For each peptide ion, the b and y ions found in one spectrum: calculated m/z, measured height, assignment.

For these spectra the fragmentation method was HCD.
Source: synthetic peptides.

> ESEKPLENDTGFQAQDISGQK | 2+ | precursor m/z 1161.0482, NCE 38
(419.2249 1000) [y4]
(532.3090 520) [y5]
(332.1928 470) [y3]
(1096.5270 470) [y20^2]
(846.4316 430) [y8]
(647.3359 280) [y6]
(775.3945 270) [y7]
(1279.6277 270) [y12]
(147.1128 250) [y1]
(974.4902 250) [y9]
(275.1714 170) [y2]
(1178.5801 170) [y11]
(217.0819 150) [b2]
(1508.6976 110) [y14]
(572.2618 80) [b10^2]
(988.4896 80) [y18^2]
(346.1245 70) [b3]
(571.2722 70) [b5]
(1637.7401 70) [y15]

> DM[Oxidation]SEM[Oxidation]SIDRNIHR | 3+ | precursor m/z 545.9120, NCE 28
(687.3331 1000) [y11^2]
(643.8171 190) [y10^2]
(263.0696 130) [b2]
(579.2958 120) [y9^2]
(505.7781 80) [y8^2]
(175.1190 50) [y1]
(348.2066 40) [y5^2]
(350.1017 20) [b3]
(405.7201 20) [y6^2]
(462.2621 20) [y7^2]
(312.1779 10) [y2]

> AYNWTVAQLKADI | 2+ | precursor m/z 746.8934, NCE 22
(958.5568 1000) [y9]
(681.3461 870) [b12^2]
(758.4407 440) [y7]
(535.2300 370) [b4]
(349.1506 350) [b3]
(446.2609 320) [y4]
(857.5091 310) [y8]
(629.8431 210) [y11^2]
(1047.5258 200) [b9]
(247.1288 190) [y2]
(1144.6361 190) [y10]
(235.1077 120) [b2]
(687.4036 110) [y6]
(735.3461 100) [b6]
(934.4418 100) [b8]
(1361.6848 100) [b12]
(636.2776 90) [b5]
(1246.6578 90) [b11]
(132.1019 80) [y1]
(806.3832 80) [b7]
(1258.6790 70) [y11]
(623.8326 50) [b11^2]

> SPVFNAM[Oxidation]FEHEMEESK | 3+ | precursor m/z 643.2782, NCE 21
(822.8371 1000) [y13^2]
(872.3713 667) [y14^2]
(749.3029 467) [y12^2]
(185.0921 200) [b2]
(284.1605 200) [b3]
(234.1448 133) [y2]
(692.2814 133) [y11^2]
(847.8449 133) [b14^2]
(431.2289 67) [b4]

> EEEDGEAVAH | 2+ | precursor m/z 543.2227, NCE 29
(227.1139 1000) [y2]
(156.0768 870) [y1]
(698.3104 760) [y7]
(397.2194 730) [y4]
(583.2834 690) [y6]
(827.3530 480) [y8]
(326.1823 460) [y3]
(259.0925 290) [b2]
(526.2620 160) [y5]

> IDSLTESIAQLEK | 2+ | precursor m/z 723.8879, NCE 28
(1018.5415 1000) [y9]
(316.1503 740) [b3]
(229.1183 630) [b2]
(788.4512 580) [y7]
(917.4938 560) [y8]
(588.3351 480) [y5]
(1218.6576 310) [y11]
(389.2395 230) [y3]
(517.2980 230) [y4]
(701.4192 220) [y6]
(1333.6846 170) [y12]
(276.1554 160) [y2]
(147.1128 140) [y1]
(1131.6256 130) [y10]
(429.2344 80) [b4]
(530.2820 80) [b5]
(509.7744 60) [y9^2]
(659.3246 40) [b6]
(746.3567 30) [b7]
(566.3164 20) [y10^2]
(609.8325 20) [y11^2]
(1058.5364 20) [b10]
(859.4407 10) [b8]
(930.4778 10) [b9]
(1171.6205 10) [b11]

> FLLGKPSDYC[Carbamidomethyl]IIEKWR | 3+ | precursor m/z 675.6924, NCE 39
(175.1190 1000) [y1]
(261.1598 780) [b2]
(731.4199 720) [y5]
(1466.7097 590) [y11]
(618.3358 560) [y4]
(733.8585 400) [y11^2]
(844.5040 400) [y6]
(489.2932 370) [y3]
(1004.5346 340) [y7]
(1167.5979 320) [y8]
(1369.6569 220) [y10]
(361.1983 210) [y2]
(1282.6249 180) [y9]
(685.3321 100) [y10^2]
(584.3026 90) [y8^2]
(858.4720 70) [b8]
(502.7709 50) [y7^2]

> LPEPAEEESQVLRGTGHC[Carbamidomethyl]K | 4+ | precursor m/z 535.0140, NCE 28
(621.8222 1000) [y11^2]
(514.2769 610) [y9^2]
(686.3435 500) [y12^2]
(578.3062 470) [y10^2]
(637.3192 390) [b6]
(508.2766 350) [b5]
(464.7427 330) [y8^2]
(750.8648 280) [y13^2]
(766.3618 280) [b7]
(599.9565 170) [y16^3]
(895.4044 160) [b8]
(340.1867 130) [b3]
(414.8839 120) [y11^3]
(307.1435 80) [y2]
(437.2395 80) [b4]
(675.3216 70) [y18^3]
(899.4310 70) [y16^2]
(815.3941 60) [y7]
(211.1441 50) [b2]
(408.2007 50) [y7^2]
(501.2238 40) [y4]
(1110.4950 40) [b10]
(343.1870 30) [y9^3]
(457.8981 30) [y12^3]
(850.9047 30) [y15^2]
(147.1128 20) [y1]
(385.8732 20) [y10^3]
(659.2930 20) [y6]
(982.4364 20) [b9]

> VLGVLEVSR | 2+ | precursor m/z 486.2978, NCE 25
(759.4359 1000) [y7]
(603.3461 390) [y5]
(213.1598 310) [b2]
(270.1812 160) [b3]
(490.2620 120) [y4]
(872.5200 90) [y8]
(369.2496 70) [b4]
(436.7636 70) [y8^2]
(702.4145 60) [y6]
(361.2194 40) [y3]
(262.1510 20) [y2]
(302.1767 10) [y5^2]
(482.3337 10) [b5]

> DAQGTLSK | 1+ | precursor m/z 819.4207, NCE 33
(505.2980 1000) [y5]
(347.2289 963) [y3]
(234.1448 802) [y2]
(473.1991 654) [b5]
(315.1299 531) [b3]
(448.2766 506) [y4]
(372.1514 481) [b4]
(704.3937 457) [y7]
(633.3566 333) [y6]
(187.0713 284) [b2]
(147.1128 222) [y1]
(586.2831 222) [b6]
(673.3151 123) [b7]

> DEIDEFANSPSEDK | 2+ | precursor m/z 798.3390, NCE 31
(245.0768 1000) [b2]
(847.3792 540) [y8]
(575.2672 500) [y5]
(1238.5172 440) [y11]
(994.4476 410) [y9]
(776.3421 300) [y7]
(662.2991 260) [y6]
(358.1609 200) [b3]
(1123.4902 150) [y10]
(473.1878 140) [b4]
(262.1397 110) [y2]
(602.2304 90) [b5]
(1351.6012 70) [y12]
(391.1823 60) [y3]
(478.2144 30) [y4]
(749.2988 20) [b6]